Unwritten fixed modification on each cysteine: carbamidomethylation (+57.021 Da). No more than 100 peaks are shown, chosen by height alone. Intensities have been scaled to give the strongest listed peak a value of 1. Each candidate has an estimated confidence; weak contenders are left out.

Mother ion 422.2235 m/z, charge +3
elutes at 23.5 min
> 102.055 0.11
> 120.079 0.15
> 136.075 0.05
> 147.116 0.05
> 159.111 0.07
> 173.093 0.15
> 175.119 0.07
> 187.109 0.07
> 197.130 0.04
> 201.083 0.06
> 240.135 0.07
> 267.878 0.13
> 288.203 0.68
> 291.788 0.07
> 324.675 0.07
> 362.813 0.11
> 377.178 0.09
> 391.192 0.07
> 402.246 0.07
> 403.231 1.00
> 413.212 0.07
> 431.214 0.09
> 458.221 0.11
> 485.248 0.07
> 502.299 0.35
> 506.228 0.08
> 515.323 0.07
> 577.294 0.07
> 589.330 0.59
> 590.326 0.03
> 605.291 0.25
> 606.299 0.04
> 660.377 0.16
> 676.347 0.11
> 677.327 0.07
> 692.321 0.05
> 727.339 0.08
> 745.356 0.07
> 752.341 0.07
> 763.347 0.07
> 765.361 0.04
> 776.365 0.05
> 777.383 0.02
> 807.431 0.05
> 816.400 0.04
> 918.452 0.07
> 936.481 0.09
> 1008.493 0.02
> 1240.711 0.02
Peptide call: AEKEFASVDIR
Confidence: 99%
Calculated monoisotopic mass: 1263.6459 Da | Precursor error: +2.2 ppm | Cleavages seen: 8 of 10 | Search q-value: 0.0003 | Protein: soluble epoxide hydrolase (E5676_scaffold655G001190, A0A5A7TNE2) | Residues: 194-204 | Protein's organism: Cucumis melo | Precursor neutral mass: 1263.649 Da | Residues the ladder does not order: A1-K3
Annotated peaks:
403.231  y3
288.203  y2
589.330  y5
502.299  y4
605.291  b5
660.377  y6
173.093  a2
120.079  immonium F
102.055  immonium E
458.221  b4
936.481  y8
159.111  int(SV-28)
175.119  y1
187.109  int(SV)
577.294  a5
745.356  b7-18
807.431  y7
606.299  b5 M+1

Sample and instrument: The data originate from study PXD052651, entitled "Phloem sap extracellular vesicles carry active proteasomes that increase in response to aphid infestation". Species: Cucumis melo var. momordica. The sample: material: phloem sap extracellular vesicles. The digestion used trypsin. Acquisition was done on TripleTOF 5600.